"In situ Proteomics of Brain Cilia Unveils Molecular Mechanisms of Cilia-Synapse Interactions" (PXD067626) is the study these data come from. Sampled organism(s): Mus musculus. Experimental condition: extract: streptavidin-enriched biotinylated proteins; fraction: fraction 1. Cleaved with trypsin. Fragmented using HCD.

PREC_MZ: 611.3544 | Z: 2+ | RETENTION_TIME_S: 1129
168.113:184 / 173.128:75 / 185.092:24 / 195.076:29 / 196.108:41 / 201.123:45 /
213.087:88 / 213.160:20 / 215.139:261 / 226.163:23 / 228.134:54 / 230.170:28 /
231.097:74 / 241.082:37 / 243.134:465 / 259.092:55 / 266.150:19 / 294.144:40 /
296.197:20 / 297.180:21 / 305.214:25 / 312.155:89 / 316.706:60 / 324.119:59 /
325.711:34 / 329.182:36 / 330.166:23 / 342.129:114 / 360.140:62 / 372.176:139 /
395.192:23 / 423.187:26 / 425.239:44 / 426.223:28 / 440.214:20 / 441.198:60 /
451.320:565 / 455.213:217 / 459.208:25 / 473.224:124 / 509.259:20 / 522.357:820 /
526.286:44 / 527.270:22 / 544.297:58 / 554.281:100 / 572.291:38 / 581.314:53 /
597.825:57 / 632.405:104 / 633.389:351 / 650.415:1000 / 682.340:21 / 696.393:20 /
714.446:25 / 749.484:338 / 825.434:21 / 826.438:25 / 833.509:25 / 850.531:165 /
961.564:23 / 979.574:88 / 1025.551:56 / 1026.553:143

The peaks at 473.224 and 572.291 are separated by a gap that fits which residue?
The gap amounts to 99.067; the matching residue is valine (V) at residue mass 99.068.

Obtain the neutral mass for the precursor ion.
1220.694 Da, where the mass equals 2 times (m/z − 1.00728).

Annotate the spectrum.
y1 (451.320) | y2 (522.357) | y3 (650.415) | y4 (749.484) | y5 (850.531) | y6 (979.574) | b2 (243.134) | b3 (372.176) | b4 (473.224) | b5 (572.291) | y3-H2O (632.405) | y3-NH3 (633.389) | y5-NH3 (833.509) | y6-H2O (961.564) | b4-H2O (455.213) | b5-H2O (554.281) | b6-H2O (682.340) | a2 (215.139) | a5 (544.297) | internal-TV-CO (173.128) | internal-TV (201.123) | internal-ET-H2O (213.087) | internal-VQ (228.134) | internal-ET (231.097) | internal-EE-H2O (241.082) | internal-EE (259.092) | internal-ETV-H2O (312.155) | internal-TVQ (329.182) | internal-ETV (330.166) | internal-EET-H2O (342.129) | internal-EET (360.140) | internal-EETV (459.208) | tag ion (305.214)

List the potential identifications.
  LEETVQAK[TMTpro] (99%)

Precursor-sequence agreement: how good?
A theoretical m/z of 611.3541 puts the error at +0.4 ppm.

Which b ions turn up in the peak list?
b2, b3, b4 and b5.

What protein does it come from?
Coronin-1A (Coro1a, O89053), residues 454 to 461.

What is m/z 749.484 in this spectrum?
It is y4 at m/z 749.484: the last 4 residues (VQAK), charge 1+.